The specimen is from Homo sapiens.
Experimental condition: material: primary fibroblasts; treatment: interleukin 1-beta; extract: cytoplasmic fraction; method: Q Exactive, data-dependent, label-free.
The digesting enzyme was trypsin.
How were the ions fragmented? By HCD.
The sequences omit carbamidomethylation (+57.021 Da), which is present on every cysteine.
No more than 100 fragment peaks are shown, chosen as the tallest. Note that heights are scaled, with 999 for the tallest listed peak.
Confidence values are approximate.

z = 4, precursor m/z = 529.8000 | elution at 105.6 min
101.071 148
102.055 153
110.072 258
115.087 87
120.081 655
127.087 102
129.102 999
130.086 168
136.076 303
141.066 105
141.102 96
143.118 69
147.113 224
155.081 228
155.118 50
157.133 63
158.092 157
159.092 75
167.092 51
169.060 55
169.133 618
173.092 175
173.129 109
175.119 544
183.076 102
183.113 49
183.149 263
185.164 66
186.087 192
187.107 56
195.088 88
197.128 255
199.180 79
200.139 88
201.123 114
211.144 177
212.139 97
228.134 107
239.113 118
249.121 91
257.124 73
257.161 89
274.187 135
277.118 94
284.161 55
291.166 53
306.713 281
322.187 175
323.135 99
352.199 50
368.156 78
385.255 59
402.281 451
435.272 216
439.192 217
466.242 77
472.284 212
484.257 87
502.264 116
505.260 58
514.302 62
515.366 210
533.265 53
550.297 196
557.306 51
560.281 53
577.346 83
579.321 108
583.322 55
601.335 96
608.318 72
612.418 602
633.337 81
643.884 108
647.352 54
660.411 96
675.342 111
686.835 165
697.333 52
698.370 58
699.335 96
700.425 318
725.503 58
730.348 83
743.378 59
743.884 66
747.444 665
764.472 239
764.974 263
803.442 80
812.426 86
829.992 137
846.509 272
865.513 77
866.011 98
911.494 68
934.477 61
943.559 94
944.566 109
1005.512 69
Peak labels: 175.119: y1, 274.187: y2, 402.281: y3, 515.366: y4, 612.418: y5, 306.713: y5^2, 725.503: y6, 643.884: y10^2, 700.425: y11^2, 764.472: y12^2, 829.992: y13^2, 865.513: y14^2, 577.346: y14^3, 158.092: y1-NH3, 257.161: y2-NH3, 385.255: y3-NH3, 183.076: b2-H2O, 368.156: b4-H2O, 439.192: b5-H2O, 686.835: b12-H2O^2, 743.378: b13-H2O^2, 102.055: a1, 173.092: a2, 257.124: int. AAN, 120.081: imm(F), 743.884: b13-H2O^2 13C, 764.974: y12^2 13C, 866.011: y14^2 13C
Best candidate: EAANAMKLERFEIPIKVR isolated at M+1
Confidence: 0.90
Elemental formula: C94H159N27O26S
Calculated mass: 2114.1670 Da
Matched intensity: 37%
Cleavages seen: 11 of 17
Protein: Long-chain-fatty-acid--CoA ligase 4 (ACSL4, O60488)
Residues: 655-672